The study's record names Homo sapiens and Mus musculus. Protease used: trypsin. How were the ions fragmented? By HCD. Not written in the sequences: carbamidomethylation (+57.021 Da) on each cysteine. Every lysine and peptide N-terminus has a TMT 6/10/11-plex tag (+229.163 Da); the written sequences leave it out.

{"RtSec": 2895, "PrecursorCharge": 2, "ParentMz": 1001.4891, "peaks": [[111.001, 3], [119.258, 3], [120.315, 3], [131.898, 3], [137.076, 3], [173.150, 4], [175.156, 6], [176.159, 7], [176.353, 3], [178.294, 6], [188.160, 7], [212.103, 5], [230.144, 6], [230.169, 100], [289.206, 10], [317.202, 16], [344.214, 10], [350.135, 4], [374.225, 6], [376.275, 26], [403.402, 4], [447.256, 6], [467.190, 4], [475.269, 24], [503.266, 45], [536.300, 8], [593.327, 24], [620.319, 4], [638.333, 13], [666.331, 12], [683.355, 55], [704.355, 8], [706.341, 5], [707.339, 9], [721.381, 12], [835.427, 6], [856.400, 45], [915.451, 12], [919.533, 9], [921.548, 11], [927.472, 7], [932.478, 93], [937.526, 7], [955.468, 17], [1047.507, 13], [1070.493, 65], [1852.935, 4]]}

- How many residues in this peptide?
  Length: 13 residues.

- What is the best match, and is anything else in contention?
  SGEYW(kyn)VDPNQGCK
ID confidence: very likely
Runners-up: none

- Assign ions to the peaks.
  int. PN at 212.103, whole tag at 230.169, a1 at 289.206, b1 at 317.202, int. GEY at 350.135, b2 at 374.225, y1 at 376.275, a3 at 475.269, b3 at 503.266, y2 at 536.300, y3 at 593.327, a4 at 638.333, b4 at 666.331, y4-17 at 704.355, y4 at 721.381, y5 at 835.427, b5 at 856.400, y6-17 at 915.451, a6 at 927.472, y6 at 932.478, b6 at 955.468, y7 at 1047.507, b7 at 1070.493